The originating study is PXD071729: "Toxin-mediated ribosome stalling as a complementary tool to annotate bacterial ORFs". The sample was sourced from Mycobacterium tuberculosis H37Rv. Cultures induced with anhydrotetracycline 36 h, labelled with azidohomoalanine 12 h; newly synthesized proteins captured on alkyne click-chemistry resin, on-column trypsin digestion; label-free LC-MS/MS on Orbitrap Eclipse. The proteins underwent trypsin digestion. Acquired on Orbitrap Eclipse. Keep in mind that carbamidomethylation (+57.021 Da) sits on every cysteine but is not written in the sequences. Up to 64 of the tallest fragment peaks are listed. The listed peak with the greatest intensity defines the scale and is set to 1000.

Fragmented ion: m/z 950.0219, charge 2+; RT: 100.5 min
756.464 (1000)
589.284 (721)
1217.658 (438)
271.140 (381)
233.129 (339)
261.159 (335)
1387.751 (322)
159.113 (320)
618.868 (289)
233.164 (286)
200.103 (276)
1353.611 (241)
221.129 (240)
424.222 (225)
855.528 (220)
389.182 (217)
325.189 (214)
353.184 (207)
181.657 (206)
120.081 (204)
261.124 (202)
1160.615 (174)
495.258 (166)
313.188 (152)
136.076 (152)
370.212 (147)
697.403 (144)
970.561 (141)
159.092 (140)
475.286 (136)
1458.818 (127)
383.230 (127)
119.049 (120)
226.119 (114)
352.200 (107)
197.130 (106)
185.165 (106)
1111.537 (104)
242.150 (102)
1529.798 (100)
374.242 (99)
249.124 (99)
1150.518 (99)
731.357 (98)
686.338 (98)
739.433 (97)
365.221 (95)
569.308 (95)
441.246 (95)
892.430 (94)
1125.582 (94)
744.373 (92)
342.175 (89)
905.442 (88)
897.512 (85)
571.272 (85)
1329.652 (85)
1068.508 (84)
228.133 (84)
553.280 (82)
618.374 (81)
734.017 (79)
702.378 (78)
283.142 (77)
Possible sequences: {"QAAVAAGIGW[+3.9949]DVPALTINK": "90%"}
PTMs: oxidation to kynurenine on W10
Calculated mass: 1898.0262 Da
Mass error: +1.6 ppm
Matched intensity: 49%
Cleavages seen: 14 of 18
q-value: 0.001
Protein: Probable acetyl-CoA acetyltransferase (fadA4, P9WG69)
Residues: 68-86
Order not fixed by the main ion series: Q1-A2, P13-L15, N18-K19
What each peak is: 261.16 is y2 | 374.24 is y3 | 475.29 is y4 | 756.46 is y7 | 855.53 is y8 | 970.56 is y9 | 1160.62 is y10 | 1217.66 is y11 | 1387.75 is y13 | 1458.82 is y14 | 200.10 is b2 | 271.14 is b3 | 370.21 is b4 | 441.25 is b5 | 569.31 is b7 | 739.43 is y7-NH3 | 352.20 is b4-H2O | 353.18 is b4-NH3 | 424.22 is b5-NH3 | 495.26 is b6-NH3 | 1125.58 is b12-H2O | 197.13 is internal VP | 228.13 is internal IN | 242.15 is internal AAV | 313.19 is internal AAVA | 383.23 is internal PALT | 159.09 is imm(W)